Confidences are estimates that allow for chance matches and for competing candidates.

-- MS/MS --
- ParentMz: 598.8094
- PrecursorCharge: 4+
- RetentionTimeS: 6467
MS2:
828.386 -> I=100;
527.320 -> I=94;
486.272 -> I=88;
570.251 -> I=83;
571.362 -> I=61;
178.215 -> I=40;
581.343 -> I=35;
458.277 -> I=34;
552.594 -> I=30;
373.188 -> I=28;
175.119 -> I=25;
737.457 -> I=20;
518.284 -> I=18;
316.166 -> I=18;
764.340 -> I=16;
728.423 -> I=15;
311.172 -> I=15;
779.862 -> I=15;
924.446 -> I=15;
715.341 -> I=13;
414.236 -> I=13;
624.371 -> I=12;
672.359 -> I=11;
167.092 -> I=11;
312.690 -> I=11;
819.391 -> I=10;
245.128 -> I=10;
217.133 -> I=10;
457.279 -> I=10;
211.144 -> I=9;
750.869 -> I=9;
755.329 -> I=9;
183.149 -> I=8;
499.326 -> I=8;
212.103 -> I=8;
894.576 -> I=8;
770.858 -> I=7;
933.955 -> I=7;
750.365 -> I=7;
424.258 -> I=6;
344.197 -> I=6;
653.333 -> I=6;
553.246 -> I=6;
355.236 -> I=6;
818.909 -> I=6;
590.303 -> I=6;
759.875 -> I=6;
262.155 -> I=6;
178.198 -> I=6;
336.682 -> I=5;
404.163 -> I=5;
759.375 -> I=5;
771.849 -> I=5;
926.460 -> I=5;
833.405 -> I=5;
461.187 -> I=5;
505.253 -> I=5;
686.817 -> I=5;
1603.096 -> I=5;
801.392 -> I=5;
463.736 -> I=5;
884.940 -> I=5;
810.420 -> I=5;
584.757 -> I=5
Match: KGEVLPLPEANFPSFPLPHHK and a calcium ion in place of two protons (+37.947 Da), position not fixed by the fragments
P(correct): 0.40
Neutral mass: 2391.208 Da
Fragment matches: 828.39 [y14^2] | 527.32 [b5] | 552.59 [y14^3] | 737.46 [b7] | 518.28 [y4] | 728.42 [y6] | 779.86 [y13^2] | 924.45 [y16-H2O^2] | 414.24 [b4] | 624.37 [b6] | 312.69 [b6^2] | 750.87 [b14-H2O^2 13C] | 499.33 [a5] | 770.86 [y13-H2O^2] | 750.37 [b14-H2O^2] | 759.88 [b14^2 13C] | 759.38 [b14^2]

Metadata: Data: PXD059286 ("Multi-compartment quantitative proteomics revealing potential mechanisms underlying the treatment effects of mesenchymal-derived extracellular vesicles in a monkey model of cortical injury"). Sample origin: Macaca mulatta. The sample: material: depleted plasma; health: cortical injury of primary motor cortex; time: 14 days after injury (before second infusion). The proteins underwent trypsin digestion. Instrument used: Orbitrap Fusion Lumos. Fragmentation used: HCD.